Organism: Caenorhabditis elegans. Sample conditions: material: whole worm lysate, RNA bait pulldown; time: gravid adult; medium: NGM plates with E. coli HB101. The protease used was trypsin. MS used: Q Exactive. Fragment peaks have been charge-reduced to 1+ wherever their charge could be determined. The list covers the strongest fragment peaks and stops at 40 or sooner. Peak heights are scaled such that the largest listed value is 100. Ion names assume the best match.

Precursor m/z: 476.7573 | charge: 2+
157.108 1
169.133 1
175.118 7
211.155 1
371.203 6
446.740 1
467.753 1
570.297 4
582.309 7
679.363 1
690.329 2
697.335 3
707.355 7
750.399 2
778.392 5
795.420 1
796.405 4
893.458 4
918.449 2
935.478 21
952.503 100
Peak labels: 175.118 (y1+); 582.309 (y5+); 697.335 (y6+); 796.405 (y7+); 371.203 (b3+); 570.297 (b5+); 707.355 (b6+); 778.392 (b7+); 157.108 (y1-H2O+); 690.329 (b6-NH3+); 679.363 (a6+); 750.399 (a7+); 467.753 (prec-H2O++); 952.503 (prec+)
Putative peptide: RVDAQHAR, 99%
Mods: none
Calculated mass: 951.4999 Da
Error: +0.2 ppm
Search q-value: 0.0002
Source protein: Propionyl-CoA carboxylase beta chain, mitochondrial (pccb-1, Q20676)
Taxon: Caenorhabditis elegans
Neutral mass: 951.500 Da
Order not fixed by the main ion series: A4-Q5